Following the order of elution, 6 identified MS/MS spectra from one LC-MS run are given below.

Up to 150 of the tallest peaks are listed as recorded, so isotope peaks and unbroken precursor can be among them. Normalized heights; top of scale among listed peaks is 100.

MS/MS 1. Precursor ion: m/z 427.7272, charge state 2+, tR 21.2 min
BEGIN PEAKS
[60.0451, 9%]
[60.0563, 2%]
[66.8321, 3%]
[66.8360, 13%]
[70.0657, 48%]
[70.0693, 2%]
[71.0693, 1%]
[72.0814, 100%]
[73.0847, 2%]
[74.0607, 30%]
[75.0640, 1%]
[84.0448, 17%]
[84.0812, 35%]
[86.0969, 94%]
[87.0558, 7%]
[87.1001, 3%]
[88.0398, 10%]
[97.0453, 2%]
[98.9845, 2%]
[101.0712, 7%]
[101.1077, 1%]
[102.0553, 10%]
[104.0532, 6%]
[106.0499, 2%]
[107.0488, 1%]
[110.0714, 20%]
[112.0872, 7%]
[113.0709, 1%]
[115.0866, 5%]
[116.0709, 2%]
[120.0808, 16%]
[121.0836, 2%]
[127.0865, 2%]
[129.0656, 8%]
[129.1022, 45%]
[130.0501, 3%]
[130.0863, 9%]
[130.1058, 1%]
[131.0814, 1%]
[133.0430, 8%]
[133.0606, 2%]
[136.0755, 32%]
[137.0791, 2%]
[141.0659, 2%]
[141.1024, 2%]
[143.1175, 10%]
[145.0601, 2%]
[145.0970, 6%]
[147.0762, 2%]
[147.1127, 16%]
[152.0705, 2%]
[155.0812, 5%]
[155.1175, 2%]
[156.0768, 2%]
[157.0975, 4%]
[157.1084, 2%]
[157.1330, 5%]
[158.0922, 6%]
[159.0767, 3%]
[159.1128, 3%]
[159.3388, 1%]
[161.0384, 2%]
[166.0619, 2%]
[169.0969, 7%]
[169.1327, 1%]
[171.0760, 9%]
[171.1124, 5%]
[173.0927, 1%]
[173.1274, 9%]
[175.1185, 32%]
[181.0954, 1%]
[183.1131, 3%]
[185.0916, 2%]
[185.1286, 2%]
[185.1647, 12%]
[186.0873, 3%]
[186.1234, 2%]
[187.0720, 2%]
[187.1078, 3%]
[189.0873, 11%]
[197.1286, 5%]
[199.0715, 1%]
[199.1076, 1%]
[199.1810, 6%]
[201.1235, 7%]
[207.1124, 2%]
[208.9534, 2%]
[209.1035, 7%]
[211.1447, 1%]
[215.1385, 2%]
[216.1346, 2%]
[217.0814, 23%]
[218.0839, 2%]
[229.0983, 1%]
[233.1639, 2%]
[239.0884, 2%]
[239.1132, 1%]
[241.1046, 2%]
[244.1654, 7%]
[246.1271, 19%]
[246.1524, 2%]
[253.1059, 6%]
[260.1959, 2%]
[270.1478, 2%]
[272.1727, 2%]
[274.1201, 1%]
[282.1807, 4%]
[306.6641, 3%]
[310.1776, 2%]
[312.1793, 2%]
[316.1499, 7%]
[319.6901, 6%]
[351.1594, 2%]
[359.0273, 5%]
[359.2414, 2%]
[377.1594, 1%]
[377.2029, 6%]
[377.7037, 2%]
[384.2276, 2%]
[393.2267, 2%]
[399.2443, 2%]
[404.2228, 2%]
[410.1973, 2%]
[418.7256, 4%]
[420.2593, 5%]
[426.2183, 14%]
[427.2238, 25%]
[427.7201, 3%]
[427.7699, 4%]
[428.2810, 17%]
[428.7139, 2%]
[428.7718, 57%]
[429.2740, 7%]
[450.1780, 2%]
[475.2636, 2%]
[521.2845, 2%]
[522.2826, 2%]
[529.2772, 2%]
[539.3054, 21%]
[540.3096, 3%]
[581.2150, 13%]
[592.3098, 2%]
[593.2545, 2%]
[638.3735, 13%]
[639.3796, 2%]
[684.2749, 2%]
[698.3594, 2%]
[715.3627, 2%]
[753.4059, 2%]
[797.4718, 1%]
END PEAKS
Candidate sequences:
1. TDVINHR - very likely
Peak labels: imm V = 72.0814; imm V 13C = 73.0847; a1 = 74.0607; a1 13C = 75.0640; imm L/I = 86.0969; imm N = 87.0558; imm L/I 13C = 87.1001; imm D = 88.0398; imm H = 110.0714; imm R-NH3 = 112.0872; y1-H2O = 157.1084; y1-NH3 = 158.0922; y1 = 175.1185; a2 = 189.0873; b2-H2O = 199.0715; b2 = 217.0814; b2 13C = 218.0839; y2 = 312.1793; b3 = 316.1499; y5++ = 319.6901; y6++ = 377.2029; y6++ 13C = 377.7037; precursor-H2O++ = 418.7256; y4-NH3 = 522.2826; y4 = 539.3054; y4 13C = 540.3096; y5 = 638.3735; y5 13C = 639.3796; y6 = 753.4059

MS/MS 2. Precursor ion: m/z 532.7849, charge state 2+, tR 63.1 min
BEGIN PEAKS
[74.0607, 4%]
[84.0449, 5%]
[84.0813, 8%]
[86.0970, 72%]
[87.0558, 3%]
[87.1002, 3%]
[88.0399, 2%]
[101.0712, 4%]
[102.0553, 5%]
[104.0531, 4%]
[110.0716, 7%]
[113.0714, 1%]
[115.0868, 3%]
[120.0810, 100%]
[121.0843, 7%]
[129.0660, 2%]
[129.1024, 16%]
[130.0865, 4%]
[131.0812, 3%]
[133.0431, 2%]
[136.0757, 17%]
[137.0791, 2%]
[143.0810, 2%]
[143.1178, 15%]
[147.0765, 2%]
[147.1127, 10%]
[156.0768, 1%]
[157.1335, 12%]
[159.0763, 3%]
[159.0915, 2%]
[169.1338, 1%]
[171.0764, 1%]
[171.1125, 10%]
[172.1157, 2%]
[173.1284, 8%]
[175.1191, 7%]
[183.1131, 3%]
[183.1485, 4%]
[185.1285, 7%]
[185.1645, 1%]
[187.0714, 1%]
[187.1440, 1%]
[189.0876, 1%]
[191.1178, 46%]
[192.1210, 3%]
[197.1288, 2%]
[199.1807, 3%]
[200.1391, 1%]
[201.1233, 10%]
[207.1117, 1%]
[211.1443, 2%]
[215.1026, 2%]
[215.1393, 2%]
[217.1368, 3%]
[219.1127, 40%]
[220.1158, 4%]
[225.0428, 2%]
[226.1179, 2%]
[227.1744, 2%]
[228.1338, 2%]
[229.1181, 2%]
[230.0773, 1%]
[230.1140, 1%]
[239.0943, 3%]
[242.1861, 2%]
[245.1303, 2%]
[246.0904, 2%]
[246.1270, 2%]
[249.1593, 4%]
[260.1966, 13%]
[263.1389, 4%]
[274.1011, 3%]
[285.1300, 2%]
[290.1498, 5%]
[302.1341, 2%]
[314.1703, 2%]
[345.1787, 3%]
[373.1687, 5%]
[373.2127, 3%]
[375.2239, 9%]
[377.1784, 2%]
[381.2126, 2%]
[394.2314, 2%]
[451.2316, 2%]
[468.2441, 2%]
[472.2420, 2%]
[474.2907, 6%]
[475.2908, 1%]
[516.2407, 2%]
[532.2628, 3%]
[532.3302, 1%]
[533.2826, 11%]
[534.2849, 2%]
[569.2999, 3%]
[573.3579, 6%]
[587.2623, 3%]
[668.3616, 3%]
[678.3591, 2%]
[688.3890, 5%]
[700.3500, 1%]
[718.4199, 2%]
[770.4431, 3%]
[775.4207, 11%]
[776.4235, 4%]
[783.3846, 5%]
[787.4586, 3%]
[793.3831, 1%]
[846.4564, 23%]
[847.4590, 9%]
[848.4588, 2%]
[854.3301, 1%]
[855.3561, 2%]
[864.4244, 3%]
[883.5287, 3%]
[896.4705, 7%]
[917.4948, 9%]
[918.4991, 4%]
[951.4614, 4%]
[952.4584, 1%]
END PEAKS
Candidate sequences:
1. FAASDVVDLK - near certain
Peak labels: imm K-NH3 = 84.0813; imm L/I = 86.0970; imm L/I 13C = 87.1002; imm D = 88.0399; internal AA-CO = 115.0868; imm F = 120.0810; imm F 13C = 121.0843; y1-H2O = 129.1024; y1-NH3 = 130.0865; internal AS-CO = 131.0812; internal AA = 143.0810; y1 = 147.1127; internal AS = 159.0763; a2 = 191.1178; a2 13C = 192.1210; internal DL-CO = 201.1233; internal DV = 215.1026; b2 = 219.1127; b2 13C = 220.1158; internal DL = 229.1181; internal AAS = 230.1140; y2-H2O = 242.1861; y2 = 260.1966; internal ASD = 274.1011; b3 = 290.1498; internal SDV = 302.1341; internal DVV = 314.1703; internal ASDV = 373.1687; y3 = 375.2239; b4 = 377.1784; y4 = 474.2907; y4 13C = 475.2908; y5 = 573.3579; y6 = 688.3890; y7 = 775.4207; y7 13C = 776.4235; y8 = 846.4564; y8 13C = 847.4590; y8 13C2 = 848.4588; y9 = 917.4948; y9 13C = 918.4991

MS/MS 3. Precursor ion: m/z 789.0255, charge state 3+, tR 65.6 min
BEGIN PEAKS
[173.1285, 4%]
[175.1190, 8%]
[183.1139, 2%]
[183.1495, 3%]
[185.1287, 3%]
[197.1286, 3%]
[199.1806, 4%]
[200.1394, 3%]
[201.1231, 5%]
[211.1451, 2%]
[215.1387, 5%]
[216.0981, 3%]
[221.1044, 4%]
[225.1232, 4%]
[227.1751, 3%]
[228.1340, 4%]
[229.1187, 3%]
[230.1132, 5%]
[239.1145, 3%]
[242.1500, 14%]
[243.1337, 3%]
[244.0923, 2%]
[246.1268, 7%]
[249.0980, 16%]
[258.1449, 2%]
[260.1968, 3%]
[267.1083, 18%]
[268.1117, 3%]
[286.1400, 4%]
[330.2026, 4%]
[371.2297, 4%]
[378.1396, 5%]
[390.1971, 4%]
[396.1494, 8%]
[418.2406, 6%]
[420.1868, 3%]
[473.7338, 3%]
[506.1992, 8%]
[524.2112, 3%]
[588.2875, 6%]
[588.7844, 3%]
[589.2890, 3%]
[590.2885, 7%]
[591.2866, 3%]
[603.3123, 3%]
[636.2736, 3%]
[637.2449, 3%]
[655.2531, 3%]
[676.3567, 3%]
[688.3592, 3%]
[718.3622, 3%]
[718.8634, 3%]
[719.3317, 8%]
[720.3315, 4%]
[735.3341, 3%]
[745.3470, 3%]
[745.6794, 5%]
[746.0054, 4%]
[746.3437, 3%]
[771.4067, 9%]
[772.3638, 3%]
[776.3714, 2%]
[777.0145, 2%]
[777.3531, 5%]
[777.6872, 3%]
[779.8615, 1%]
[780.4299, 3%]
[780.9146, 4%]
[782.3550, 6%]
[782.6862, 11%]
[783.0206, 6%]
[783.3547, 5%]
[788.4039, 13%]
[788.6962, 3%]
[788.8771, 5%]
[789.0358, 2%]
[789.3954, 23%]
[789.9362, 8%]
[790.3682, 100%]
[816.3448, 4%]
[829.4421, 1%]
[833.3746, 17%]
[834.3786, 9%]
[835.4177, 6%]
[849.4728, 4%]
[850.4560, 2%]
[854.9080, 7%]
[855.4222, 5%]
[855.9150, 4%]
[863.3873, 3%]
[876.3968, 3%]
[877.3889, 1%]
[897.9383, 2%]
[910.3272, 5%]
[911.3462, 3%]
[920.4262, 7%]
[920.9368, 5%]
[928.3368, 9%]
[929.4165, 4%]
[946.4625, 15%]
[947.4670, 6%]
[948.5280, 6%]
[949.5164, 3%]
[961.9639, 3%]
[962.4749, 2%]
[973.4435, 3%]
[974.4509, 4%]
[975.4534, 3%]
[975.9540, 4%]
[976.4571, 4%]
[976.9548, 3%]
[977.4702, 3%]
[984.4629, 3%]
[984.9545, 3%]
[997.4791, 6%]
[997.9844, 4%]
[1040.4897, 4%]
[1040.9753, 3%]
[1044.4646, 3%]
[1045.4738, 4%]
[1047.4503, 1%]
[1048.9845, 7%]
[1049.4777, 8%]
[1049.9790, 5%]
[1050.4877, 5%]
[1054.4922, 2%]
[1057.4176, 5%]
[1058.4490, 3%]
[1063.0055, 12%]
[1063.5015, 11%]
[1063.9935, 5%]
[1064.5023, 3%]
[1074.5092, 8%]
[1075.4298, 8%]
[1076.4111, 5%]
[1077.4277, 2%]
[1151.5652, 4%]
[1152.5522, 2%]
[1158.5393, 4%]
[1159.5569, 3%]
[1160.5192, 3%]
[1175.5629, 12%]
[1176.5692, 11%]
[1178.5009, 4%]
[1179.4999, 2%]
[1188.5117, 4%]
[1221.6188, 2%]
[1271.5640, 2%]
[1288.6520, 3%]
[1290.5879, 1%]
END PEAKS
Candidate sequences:
1. EHEQMSADFLTQLNEGDRDK at M+2 - near certain
Peak labels: internal LT-H2O = 197.1286; internal LN-CO = 200.1394; internal LT = 215.1387; internal NE-CO = 216.0981; internal LN = 228.1340; internal TQ = 230.1132; a2 = 239.1145; internal QL = 242.1500; internal NE = 244.0923; b2-H2O = 249.0980; b2 = 267.1083; b2 13C = 268.1117; b3-H2O = 378.1396; b3 = 396.1494; y3 = 418.2406; y8++ = 473.7338; b4-H2O = 506.1992; b4 = 524.2112; y10++ = 588.2875; y10++ 13C = 588.7844; y10++ 13C2 = 589.2890; y5 = 590.2885; y5 13C = 591.2866; b11-H2O++ = 636.2736; b5-H2O = 637.2449; b5 = 655.2531; y12++ = 718.3622; y12++ 13C = 718.8634; y6 = 719.3317; y6 13C = 720.3315; y19+++ = 745.3470; y19+++ 13C = 745.6794; precursor-H2O+++ = 782.3550; precursor-NH3+++ = 782.6862; precursor-NH3+++ 13C = 783.0206; precursor-NH3+++ 13C2 = 783.3547; y7-NH3 = 816.3448; y7 = 833.3746; y7 13C = 834.3786; y15++ = 854.9080; b8-H2O = 910.3272; y16++ = 920.4262; b8 = 928.3368; y8-NH3 = 929.4165; y8 = 946.4625; y8 13C = 947.4670; y17++ = 984.4629; y18++ = 1048.9845; y18++ 13C = 1049.4777; y18++ 13C2 = 1049.9790; y18++ 13C3 = 1050.4877; b9-H2O = 1057.4176; y9 = 1074.5092; b9 = 1075.4298; y10-NH3 = 1158.5393; y10 = 1175.5629; y10 13C = 1176.5692; b10 = 1188.5117; y11 = 1288.6520

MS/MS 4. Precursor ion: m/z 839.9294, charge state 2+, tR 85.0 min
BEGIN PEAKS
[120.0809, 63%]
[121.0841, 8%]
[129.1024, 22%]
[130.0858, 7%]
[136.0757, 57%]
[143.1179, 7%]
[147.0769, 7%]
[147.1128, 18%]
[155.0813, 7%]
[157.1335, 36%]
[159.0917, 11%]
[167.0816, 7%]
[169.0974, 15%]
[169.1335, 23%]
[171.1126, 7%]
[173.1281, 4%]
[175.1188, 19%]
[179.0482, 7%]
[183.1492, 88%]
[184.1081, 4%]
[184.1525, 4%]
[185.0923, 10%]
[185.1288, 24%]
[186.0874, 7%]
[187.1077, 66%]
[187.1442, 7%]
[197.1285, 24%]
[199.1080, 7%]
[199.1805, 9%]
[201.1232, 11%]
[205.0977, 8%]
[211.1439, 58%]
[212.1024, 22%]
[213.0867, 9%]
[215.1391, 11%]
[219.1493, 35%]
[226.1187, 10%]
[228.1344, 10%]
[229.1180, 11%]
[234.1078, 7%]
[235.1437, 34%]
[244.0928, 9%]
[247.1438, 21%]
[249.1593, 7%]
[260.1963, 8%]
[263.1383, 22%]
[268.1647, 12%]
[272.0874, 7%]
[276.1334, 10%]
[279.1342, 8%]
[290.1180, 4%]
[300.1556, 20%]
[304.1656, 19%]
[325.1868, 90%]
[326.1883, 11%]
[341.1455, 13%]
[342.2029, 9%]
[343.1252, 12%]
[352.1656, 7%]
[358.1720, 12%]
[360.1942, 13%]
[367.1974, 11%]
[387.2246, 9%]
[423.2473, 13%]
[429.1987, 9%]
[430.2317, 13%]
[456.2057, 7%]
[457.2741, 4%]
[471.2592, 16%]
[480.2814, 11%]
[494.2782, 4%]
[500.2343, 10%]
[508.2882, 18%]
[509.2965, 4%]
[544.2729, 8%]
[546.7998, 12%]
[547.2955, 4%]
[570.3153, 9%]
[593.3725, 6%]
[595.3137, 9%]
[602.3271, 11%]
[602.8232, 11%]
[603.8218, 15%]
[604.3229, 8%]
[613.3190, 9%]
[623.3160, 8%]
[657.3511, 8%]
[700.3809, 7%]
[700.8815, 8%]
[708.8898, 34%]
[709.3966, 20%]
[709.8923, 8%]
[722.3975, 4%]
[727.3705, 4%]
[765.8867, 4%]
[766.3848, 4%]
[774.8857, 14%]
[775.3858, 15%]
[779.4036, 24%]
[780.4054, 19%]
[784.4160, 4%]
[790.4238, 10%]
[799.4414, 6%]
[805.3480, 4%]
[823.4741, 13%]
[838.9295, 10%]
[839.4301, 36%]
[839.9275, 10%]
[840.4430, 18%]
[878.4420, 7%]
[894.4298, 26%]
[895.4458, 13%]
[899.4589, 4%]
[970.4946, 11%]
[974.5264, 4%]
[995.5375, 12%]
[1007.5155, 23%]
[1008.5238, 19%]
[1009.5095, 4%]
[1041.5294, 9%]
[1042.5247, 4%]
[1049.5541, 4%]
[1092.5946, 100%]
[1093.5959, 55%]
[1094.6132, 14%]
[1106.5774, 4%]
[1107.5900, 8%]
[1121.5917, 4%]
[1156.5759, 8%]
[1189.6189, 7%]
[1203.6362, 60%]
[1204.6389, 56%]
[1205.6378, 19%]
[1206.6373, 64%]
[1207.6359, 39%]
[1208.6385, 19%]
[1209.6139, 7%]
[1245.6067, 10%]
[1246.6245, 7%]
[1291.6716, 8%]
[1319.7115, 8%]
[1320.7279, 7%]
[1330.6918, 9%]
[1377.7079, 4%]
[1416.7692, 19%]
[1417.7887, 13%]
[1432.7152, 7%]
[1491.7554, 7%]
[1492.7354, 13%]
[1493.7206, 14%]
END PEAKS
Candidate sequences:
1. AIDSSPVLDGVDFSVR at M+2 - near certain
Peak labels: imm F = 120.0809; imm F 13C = 121.0841; a2 = 157.1335; y1 = 175.1188; b2 = 185.1288; b3 = 300.1556; b5-H2O = 456.2057; y4 = 508.2882; y4 13C = 509.2965; y11++ = 602.3271; y11++ 13C = 602.8232; y5 = 623.3160; y7 = 779.4036; y7 13C = 780.4054; precursor++ = 838.9295; precursor++ 13C = 839.4301; precursor++ 13C2 = 839.9275; y8 = 894.4298; y9 = 1007.5155; y9 13C = 1008.5238; y10 = 1106.5774; y10 13C = 1107.5900; y11 = 1203.6362; y11 13C = 1204.6389; y11 13C2 = 1205.6378; y13 = 1377.7079; y14 = 1492.7354

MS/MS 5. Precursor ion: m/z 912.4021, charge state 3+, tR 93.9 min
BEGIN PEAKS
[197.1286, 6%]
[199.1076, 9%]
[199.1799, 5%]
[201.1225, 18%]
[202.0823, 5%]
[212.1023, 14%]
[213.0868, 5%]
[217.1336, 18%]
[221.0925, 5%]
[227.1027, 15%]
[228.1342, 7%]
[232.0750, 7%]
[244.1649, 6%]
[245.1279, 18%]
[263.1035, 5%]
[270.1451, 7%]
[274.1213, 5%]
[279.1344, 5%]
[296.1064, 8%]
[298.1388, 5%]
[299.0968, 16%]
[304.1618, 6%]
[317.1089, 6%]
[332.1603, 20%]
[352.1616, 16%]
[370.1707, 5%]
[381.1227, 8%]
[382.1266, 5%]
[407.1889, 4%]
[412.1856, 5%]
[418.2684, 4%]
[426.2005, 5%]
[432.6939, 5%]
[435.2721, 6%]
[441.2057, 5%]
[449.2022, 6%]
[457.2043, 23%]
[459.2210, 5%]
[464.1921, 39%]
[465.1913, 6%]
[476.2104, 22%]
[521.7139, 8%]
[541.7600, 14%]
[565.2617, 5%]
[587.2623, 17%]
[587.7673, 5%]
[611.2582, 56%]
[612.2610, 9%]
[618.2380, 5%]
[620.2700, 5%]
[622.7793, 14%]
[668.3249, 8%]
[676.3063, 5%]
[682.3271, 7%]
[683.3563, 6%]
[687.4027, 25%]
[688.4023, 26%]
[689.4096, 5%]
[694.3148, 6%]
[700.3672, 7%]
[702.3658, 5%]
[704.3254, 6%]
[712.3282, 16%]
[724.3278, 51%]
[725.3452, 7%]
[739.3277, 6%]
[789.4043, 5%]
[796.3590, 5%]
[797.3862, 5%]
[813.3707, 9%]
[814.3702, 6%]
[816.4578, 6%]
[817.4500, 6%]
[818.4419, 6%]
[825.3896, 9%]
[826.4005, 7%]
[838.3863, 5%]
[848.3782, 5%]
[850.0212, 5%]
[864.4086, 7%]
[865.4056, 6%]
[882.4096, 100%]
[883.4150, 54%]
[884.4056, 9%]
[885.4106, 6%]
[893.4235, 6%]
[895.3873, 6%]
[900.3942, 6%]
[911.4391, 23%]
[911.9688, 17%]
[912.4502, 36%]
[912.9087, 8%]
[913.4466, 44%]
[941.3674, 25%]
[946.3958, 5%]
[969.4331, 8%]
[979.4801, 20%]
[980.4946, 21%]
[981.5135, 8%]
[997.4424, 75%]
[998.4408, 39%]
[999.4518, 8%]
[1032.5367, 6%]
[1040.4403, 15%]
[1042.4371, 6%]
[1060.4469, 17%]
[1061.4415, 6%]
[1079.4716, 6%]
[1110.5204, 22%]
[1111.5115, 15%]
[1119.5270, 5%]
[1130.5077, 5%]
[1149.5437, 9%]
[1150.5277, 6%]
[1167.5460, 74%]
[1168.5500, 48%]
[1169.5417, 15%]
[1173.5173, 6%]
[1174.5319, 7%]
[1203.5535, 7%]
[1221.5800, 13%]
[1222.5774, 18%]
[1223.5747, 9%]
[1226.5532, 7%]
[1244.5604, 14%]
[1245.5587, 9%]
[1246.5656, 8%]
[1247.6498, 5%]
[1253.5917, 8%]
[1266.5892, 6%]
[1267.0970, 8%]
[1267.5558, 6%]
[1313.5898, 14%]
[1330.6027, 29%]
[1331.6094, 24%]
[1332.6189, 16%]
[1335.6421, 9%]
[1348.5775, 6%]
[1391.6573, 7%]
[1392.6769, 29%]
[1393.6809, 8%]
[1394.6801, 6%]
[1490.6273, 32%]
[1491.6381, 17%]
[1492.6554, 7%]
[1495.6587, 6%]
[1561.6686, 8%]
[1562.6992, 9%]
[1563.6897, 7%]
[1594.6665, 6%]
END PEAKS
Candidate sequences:
1. NPSASPSATSC[Carbamidomethyl]LAC[Carbamidomethyl]YGLDGTLFC[Carbamidomethyl]ER at M+1 - near certain
Peak labels: b2 = 212.1023; internal YG = 221.0925; internal AC[Carbamidomethyl] = 232.0750; internal C[Carbamidomethyl]L = 274.1213; y2 = 304.1618; b4-H2O = 352.1616; b4 = 370.1707; internal C[Carbamidomethyl]YG = 381.1227; internal YGLD = 449.2022; b5 = 457.2043; y3 = 464.1921; y3 13C = 465.1913; y4 = 611.2582; y4 13C = 612.2610; b8-H2O = 694.3148; b8 = 712.3282; b9 = 813.3707; b9 13C = 814.3702; y6 = 825.3896; y6 13C = 826.4005; y7-H2O = 864.4086; y7-H2O 13C = 865.4056; y7 = 882.4096; y7 13C = 883.4150; b10 = 900.3942; y8 = 997.4424; y8 13C = 998.4408; y8 13C2 = 999.4518; b11-H2O = 1042.4371; b11 = 1060.4469; b11 13C = 1061.4415; y9 = 1110.5204; y20-H2O++ = 1130.5077; y10-H2O = 1149.5437; y10-NH3 = 1150.5277; y10 = 1167.5460; y10 13C = 1168.5500; b12 = 1173.5173; b13-H2O = 1226.5532; b13 = 1244.5604; b13 13C = 1245.5587; b13 13C2 = 1246.5656; y11-NH3 = 1313.5898; y11 = 1330.6027; y11 13C = 1331.6094; y11 13C2 = 1332.6189; y12 = 1490.6273; y12 13C = 1491.6381; y13 = 1561.6686

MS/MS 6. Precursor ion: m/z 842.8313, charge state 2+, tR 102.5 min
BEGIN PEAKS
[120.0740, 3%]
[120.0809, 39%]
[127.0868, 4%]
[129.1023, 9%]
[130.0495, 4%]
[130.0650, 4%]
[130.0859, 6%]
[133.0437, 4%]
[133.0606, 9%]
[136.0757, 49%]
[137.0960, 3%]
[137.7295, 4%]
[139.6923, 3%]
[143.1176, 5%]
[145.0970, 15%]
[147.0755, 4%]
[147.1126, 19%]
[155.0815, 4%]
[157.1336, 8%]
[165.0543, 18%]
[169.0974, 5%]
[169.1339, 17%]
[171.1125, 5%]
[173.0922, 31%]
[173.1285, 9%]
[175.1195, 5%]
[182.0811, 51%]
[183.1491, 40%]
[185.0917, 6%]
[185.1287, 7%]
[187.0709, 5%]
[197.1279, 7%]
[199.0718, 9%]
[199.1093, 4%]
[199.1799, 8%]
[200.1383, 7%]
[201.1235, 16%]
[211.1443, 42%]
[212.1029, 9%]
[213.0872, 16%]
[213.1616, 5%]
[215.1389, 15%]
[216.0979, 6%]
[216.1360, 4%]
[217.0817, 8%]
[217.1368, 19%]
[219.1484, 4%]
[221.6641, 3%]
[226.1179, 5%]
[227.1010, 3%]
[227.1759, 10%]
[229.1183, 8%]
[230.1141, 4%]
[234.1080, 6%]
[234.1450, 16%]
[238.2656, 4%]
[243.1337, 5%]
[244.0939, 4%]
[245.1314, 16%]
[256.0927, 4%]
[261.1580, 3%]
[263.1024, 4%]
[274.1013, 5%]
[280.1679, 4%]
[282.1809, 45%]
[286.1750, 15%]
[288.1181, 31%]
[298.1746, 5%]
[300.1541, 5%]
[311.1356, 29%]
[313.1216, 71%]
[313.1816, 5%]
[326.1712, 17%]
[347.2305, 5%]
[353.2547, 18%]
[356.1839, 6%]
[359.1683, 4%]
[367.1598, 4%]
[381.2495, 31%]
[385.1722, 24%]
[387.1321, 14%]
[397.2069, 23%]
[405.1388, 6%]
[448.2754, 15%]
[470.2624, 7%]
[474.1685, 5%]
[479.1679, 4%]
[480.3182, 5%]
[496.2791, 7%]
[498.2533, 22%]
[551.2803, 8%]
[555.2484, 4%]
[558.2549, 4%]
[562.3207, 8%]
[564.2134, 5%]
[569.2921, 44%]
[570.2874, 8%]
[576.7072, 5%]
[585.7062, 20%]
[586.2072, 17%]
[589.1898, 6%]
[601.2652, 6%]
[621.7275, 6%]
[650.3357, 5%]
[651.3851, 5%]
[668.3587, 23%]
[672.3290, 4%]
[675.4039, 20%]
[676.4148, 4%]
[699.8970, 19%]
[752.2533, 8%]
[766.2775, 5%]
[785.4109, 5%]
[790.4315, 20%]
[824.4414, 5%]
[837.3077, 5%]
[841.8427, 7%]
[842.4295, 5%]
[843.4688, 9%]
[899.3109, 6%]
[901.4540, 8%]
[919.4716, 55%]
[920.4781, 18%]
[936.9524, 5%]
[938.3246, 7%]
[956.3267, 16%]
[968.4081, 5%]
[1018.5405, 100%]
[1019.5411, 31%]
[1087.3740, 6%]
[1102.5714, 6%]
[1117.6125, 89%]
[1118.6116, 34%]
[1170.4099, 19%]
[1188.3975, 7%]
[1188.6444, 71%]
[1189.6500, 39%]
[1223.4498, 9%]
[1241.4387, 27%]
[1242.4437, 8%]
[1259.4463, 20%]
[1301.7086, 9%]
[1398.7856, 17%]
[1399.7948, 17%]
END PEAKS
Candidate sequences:
1. ESGMSDYEGMTALMY - near certain
Peak labels: imm Y = 136.0757; y1 = 182.0811; b2-H2O = 199.0718; b2 = 217.0817; b3-H2O = 256.0927; b3 = 274.1013; y2 = 313.1216; b4-H2O = 387.1321; b4 = 405.1388; b5-H2O = 474.1685; b6-H2O = 589.1898; b7-H2O = 752.2533; b8 = 899.3109; b9-H2O = 938.3246; b9 = 956.3267; b10 = 1087.3740; b11-H2O = 1170.4099; b11 = 1188.3975; b12-H2O = 1241.4387; b12-H2O 13C = 1242.4437; b12 = 1259.4463

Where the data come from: The sample is from Giardia lamblia ATCC 50803. Trophozoites grown to 80% confluence in TYI-S-33, PBS-washed pellets lysed in octyl glucopyranoside/6 M urea, reduced, alkylated, on-filter trypsin digest; label-free 150 min C18 reversed-phase gradient on Q Exactive Plus Orbitrap. Experimental condition: material: trophozoite cells; medium: TYI-S-33; strain: WB-C6; genotype: parental, metronidazole sensitive. The digestion used trypsin. MS instrument: Q Exactive Plus | fragmentation: HCD.